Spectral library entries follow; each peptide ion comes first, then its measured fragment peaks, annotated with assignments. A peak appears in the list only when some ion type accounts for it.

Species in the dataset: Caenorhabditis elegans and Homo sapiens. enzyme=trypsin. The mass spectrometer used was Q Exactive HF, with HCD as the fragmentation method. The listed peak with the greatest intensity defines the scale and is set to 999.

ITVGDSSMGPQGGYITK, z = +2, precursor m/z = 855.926
1) (129.102, 418) = y1-H2O
2) (130.087, 224) = y1-NH3
3) (136.076, 332) = imm(Y)
4) (147.113, 416) = y1
5) (155.081, 180) = int. GP
6) (173.129, 407) = int. TV-CO
7) (183.112, 108) = int. TV-H2O
8) (187.144, 532) = a2
9) (197.129, 788) = b2-H2O
10) (201.123, 265) = int. TV
11) (215.139, 679) = b2
12) (226.118, 156) = int. PQ
13) (248.161, 472) = y2
14) (258.145, 181) = int. TVG
15) (272.125, 219) = int. VGD
16) (283.140, 87) = int. GPQ
17) (296.196, 226) = b3-H2O
18) (361.244, 188) = y3
19) (373.172, 124) = int. TVGD
20) (503.225, 90) = int. PQGGY
21) (581.330, 147) = y5
22) (616.313, 92) = int. PQGGYI
23) (638.356, 451) = y6
24) (863.462, 464) = y8
25) (920.485, 999) = y9
26) (1051.521, 355) = y10
27) (1138.562, 352) = y11
28) (1225.582, 308) = y12
29) (1340.622, 88) = y13
30) (1379.630, 94) = y14-H2O
31) (1397.640, 500) = y14
32) (1496.689, 137) = y15
Estimated probability: 0.99

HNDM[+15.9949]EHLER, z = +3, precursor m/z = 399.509
1) (84.045, 70) = imm(E-H2O)
2) (86.097, 45) = imm(L/I)
3) (88.040, 22) = imm(D)
4) (102.056, 126) = imm(E)
5) (110.072, 999) = imm(H)
6) (112.087, 31) = imm(R-NH3)
7) (158.093, 49) = y1-NH3
8) (175.119, 265) = y1
9) (224.116, 21) = a2
10) (230.078, 39) = int. ND
11) (235.083, 18) = b2-NH3
12) (251.152, 19) = int. HL
13) (252.109, 79) = b2
14) (277.656, 162) = y4++
15) (304.162, 124) = y2
16) (333.172, 43) = y5-H2O++
17) (339.138, 20) = a3
18) (349.124, 27) = b3-H2O
19) (367.136, 77) = b3
20) (378.176, 159) = p-CH4SO+++
21) (417.246, 260) = y3
22) (450.173, 35) = b4-CH4SO
23) (554.306, 109) = y4
24) (579.215, 57) = b5-CH4SO
25) (683.348, 38) = y5
26) (766.384, 34) = y6-CH4SO
Estimated probability: 0.99

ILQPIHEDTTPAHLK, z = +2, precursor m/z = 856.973
1) (129.102, 440) = y1-H2O
2) (130.086, 157) = y1-NH3
3) (147.113, 408) = y1
4) (199.180, 625) = a2
5) (226.118, 123) = int. QP
6) (227.175, 576) = b2
7) (242.149, 236) = int. LQ
8) (251.150, 232) = int. IH
9) (260.197, 261) = y2
10) (267.108, 122) = int. HE
11) (348.203, 126) = int. PIH
12) (355.233, 372) = b3
13) (397.255, 352) = y3
14) (452.289, 120) = b4
15) (477.248, 132) = int. PIHE
16) (565.348, 587) = y5
17) (574.791, 745) = b10++
18) (631.333, 131) = y11++
19) (658.847, 134) = b12++
20) (679.856, 841) = y12++
21) (702.424, 113) = b6
22) (727.375, 116) = b13++
23) (734.882, 308) = y13-H2O++
24) (735.376, 516) = y13-NH3++
25) (767.443, 174) = y7
26) (882.461, 300) = y8
27) (1011.502, 344) = y9
28) (1130.547, 123) = y10-H2O
29) (1148.578, 665) = b10
30) (1316.669, 354) = b12
31) (1340.688, 108) = y12-H2O
32) (1358.708, 999) = y12
Estimated probability: 0.99

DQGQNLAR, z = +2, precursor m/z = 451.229
1) (84.045, 132) = imm(Q-NH3)
2) (86.097, 193) = imm(L/I)
3) (88.040, 452) = a1
4) (101.071, 110) = imm(Q)
5) (112.087, 51) = imm(R-NH3)
6) (158.093, 81) = y1-NH3
7) (175.119, 661) = y1
8) (186.088, 109) = int. QG
9) (216.099, 76) = a2
10) (226.083, 126) = b2-H2O
11) (227.066, 248) = b2-NH3
12) (229.129, 49) = y2-NH3
13) (244.093, 343) = b2
14) (246.156, 377) = y2
15) (283.104, 69) = b3-H2O
16) (300.129, 88) = int. GQN
17) (301.114, 65) = b3
18) (359.239, 172) = y3
19) (413.212, 46) = int. GQNL
20) (456.257, 76) = y4-NH3
21) (473.284, 322) = y4
22) (584.313, 57) = y5-NH3
23) (601.343, 137) = y5
24) (641.336, 92) = y6-NH3
25) (658.364, 999) = y6
26) (769.394, 47) = y7-NH3
Estimated probability: 0.99